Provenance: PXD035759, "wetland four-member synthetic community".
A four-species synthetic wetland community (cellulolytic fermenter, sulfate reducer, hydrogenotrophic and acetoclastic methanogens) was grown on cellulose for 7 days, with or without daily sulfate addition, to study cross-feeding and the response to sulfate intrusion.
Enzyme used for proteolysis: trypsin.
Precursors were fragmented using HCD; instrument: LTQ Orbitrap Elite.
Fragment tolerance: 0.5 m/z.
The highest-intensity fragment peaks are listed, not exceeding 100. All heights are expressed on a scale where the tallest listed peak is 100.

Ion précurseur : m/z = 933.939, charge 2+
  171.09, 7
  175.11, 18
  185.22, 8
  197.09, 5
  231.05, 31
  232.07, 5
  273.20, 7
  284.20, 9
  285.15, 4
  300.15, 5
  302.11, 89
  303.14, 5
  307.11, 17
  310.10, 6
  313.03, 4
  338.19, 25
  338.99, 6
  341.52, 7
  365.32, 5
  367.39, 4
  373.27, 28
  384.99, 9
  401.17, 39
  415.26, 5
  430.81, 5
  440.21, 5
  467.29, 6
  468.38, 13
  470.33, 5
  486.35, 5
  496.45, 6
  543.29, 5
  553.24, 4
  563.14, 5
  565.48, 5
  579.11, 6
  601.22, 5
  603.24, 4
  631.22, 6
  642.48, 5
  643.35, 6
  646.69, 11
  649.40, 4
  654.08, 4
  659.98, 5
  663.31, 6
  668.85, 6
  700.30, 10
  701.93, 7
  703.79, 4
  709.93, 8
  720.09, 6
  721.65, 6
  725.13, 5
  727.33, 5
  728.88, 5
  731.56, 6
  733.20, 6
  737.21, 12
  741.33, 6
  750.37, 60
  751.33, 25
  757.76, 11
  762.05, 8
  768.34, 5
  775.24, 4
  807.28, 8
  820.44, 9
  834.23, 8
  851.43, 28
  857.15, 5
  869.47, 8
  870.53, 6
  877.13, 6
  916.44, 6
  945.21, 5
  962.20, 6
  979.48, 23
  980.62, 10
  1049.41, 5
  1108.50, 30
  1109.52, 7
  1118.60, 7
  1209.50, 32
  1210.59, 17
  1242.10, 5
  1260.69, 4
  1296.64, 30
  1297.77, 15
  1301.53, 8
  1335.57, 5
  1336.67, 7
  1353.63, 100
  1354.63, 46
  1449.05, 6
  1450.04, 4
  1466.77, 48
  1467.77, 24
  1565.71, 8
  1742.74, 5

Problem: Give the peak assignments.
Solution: 175.11 y(1), 231.05 b(2), 284.20 b(3)-H2O, 302.11 b(3), 338.19 y(2), 373.27 a(4), 401.17 b(4), 467.29 y(3), 486.35 a(5), 543.29 a(6), 553.24 b(6)-H2O, 741.33 b(8)-H2O, 750.37 y(6), 751.33 y(6) isotope, 851.43 y(7), 979.48 y(8), 980.62 y(8) isotope, 1108.50 y(9), 1109.52 y(9) isotope, 1209.50 y(10), 1210.59 y(10) isotope, 1296.64 y(11), 1297.77 y(11) isotope, 1335.57 y(12)-H2O, 1353.63 y(12), 1354.63 y(12) isotope, 1466.77 y(13), 1467.77 y(13) isotope, 1565.71 y(14)

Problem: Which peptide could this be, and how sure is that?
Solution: TEAVLGSTEQTPGEEYR
Estimated probability: 99%

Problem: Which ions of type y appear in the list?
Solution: y1, y2, y3, y6, y7, y8, y9, y10, y11, y12, y13 and y14.

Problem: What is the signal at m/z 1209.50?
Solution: The peak at m/z 1209.50 comes from y(10), that is, the last 10 residues (TEQTPGEEYR), charge 1+.